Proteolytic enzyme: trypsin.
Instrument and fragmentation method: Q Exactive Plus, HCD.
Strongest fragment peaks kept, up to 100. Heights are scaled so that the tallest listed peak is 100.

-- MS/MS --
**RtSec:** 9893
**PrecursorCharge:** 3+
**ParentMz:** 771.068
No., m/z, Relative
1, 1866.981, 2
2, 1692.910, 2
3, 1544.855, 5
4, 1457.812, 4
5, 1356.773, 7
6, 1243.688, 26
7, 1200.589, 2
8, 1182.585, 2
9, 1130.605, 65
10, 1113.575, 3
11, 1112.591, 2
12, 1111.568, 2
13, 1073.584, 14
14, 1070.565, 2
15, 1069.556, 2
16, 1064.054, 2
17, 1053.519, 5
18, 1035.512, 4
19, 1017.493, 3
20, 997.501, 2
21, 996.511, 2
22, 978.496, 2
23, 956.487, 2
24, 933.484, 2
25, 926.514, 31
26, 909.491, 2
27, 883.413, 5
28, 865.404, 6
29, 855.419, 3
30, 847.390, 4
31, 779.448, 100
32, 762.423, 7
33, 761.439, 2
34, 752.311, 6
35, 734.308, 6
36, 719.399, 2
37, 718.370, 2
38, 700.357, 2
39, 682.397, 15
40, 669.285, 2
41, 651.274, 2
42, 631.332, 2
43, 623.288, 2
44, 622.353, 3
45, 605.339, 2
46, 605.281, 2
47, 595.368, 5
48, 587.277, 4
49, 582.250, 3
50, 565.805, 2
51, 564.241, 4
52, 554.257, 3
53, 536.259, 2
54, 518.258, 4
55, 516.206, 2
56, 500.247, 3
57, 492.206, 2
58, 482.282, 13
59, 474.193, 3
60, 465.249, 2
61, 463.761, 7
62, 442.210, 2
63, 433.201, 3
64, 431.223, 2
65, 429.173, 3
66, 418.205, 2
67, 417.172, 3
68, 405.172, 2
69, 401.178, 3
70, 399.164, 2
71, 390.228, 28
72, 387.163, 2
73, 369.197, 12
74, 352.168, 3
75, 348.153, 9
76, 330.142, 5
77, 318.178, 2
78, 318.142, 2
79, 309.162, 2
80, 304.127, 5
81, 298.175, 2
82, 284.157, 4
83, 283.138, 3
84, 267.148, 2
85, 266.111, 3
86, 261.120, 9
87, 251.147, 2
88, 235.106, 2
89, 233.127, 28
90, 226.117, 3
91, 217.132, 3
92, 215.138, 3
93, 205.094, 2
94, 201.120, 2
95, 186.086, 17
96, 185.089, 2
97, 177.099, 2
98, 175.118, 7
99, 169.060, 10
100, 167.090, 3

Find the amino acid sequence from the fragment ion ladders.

A neutral mass of 2310.182 Da follows from the precursor at m/z 771.068 with charge 3+.

Starting from water plus a proton (19.018), the y series reads from the C-terminus:
y1 175.118: +156.100 = R
y2 369.197: +194.079 = H(+57.02)
y3 482.282: +113.085 = L/I
y4 595.368: +113.086 = L/I
y5 682.397: +87.029 = S
y6 779.448: +97.051 = P
y7 926.514: +147.066 = F
y8 1073.584: +147.070 = F
y9 1130.605: +57.021 = G
y10 1243.688: +113.083 = L/I
y11 1356.773: +113.085 = L/I
y12 1457.812: +101.039 = T
y13 1544.855: +87.043 = S
Subtracting the last y ion from MH+: 766.33 = unidentified residues

With a proton (1.007) as the starting point, the b ladder from the N-terminus reads:
b2 186.086: +185.079 = possibly A + N, or G + Q
b3 283.138: +97.052 = P

Joining the ladders at b 283.138 and y 1544.855: 484.20 = unidentified residues

Result: <185.079>P<484.20>STLLGFFPSLLH[+57.0215]R, incomplete where a mass is shown. Leu and Ile weigh the same, so both are written L.

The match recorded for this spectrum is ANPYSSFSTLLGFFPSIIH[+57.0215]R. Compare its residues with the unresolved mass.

185.079 Da is AN, whose residues add up to 185.080.
484.20 Da is YSSF, whose residues add up to 484.196.
Its calculated mass is 2310.180 Da, and the precursor gives 2310.182.

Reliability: 90%
Fragment assignments: 169.06 b2-NH3, 175.12 y1, 177.10 int(GF-CO), 186.09 b2, 201.12 int(SI), 205.09 int(GF), 215.14 int(TL), 233.13 int(PY-CO), 235.11 int(SF), 261.12 int(PY), 266.11 b3-NH3, 283.14 b3, 298.18 int(PSI), 318.18 int(LGF), 330.14 int(PYS-H2O), 348.15 int(PYS), 352.17 y2-NH3, 369.20 y2, 390.23 y6++, 429.17 b4-NH3, 463.76 y7++, 465.25 y3-NH3, 482.28 y3, 516.21 b5-NH3, 565.81 y9++, 582.25 int(PYSSF), 595.37 y4, 605.34 int(PSIIH[+57.0215]), 622.35 y10++, 669.29 int(PYSSFS), 682.40 y5, 761.44 y6-H2O, 762.42 y6-NH3, 779.45 y6, 909.49 y7-NH3, 926.51 y7, 1073.58 y8, 1111.57 y19-H2O++, 1112.59 y9-H2O, 1113.58 y9-NH3, 1130.61 y9, 1243.69 y10, 1356.77 y11, 1457.81 y12, 1544.86 y13